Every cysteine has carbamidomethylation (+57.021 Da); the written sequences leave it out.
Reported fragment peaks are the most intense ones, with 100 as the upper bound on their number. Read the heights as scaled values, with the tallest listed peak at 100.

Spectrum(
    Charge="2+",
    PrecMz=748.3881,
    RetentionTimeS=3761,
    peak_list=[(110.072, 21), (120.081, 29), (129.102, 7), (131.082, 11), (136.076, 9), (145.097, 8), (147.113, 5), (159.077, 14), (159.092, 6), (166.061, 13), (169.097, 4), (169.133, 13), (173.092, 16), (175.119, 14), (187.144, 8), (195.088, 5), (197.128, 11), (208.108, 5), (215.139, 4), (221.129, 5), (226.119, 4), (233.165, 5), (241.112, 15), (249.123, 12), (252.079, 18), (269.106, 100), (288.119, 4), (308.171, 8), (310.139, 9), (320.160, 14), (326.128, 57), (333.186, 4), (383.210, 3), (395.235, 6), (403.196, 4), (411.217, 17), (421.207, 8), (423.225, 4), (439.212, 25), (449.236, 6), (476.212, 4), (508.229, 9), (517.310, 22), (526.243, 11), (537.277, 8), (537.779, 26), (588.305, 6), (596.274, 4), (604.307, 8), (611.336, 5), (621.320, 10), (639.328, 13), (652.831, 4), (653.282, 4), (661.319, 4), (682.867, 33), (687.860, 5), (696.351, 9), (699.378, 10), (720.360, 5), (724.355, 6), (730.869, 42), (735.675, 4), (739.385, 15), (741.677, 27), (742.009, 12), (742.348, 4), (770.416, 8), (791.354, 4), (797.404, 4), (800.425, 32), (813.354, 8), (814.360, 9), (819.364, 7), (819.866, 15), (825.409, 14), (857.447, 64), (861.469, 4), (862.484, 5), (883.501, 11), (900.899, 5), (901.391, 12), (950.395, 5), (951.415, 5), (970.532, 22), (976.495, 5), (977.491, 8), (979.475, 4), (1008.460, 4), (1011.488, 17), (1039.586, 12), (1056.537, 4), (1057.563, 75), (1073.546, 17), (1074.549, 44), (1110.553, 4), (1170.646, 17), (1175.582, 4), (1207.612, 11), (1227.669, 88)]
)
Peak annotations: 110.072 is immonium H, 131.082 is int(AS-CO), 159.077 is int(AS), 169.097 is int(PA), 175.119 is y1, 195.088 is int(HG), 226.119 is int(GPA), 241.112 is a2, 269.106 is b2, 308.171 is int(HGI), 326.128 is b3, 333.186 is y3, 411.217 is a4, 439.212 is b4, 508.229 is b5-H2O, 517.310 is y5, 526.243 is b5, 611.336 is a6, 621.320 is b6-H2O, 639.328 is b6, 682.867 is y14(2+), 696.351 is b7, 739.385 is precursor-H2O(2+), 800.425 is y8, 857.447 is y9, 970.532 is y10, 979.475 is b10, 1057.563 is y11, 1074.549 is b11-H2O, 1170.646 is y12, 1227.669 is y13
Top hit: MHGISLGPADLAASR, probability 0.99
Measured neutral mass: 1494.762 Da

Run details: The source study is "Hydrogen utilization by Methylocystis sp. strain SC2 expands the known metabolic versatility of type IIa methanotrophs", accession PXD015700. The sample was taken from Methylocystis hydrogenophila. Sample conditions: strain: SC2; material: cells. enzyme=trypsin. The instrument was Q Exactive.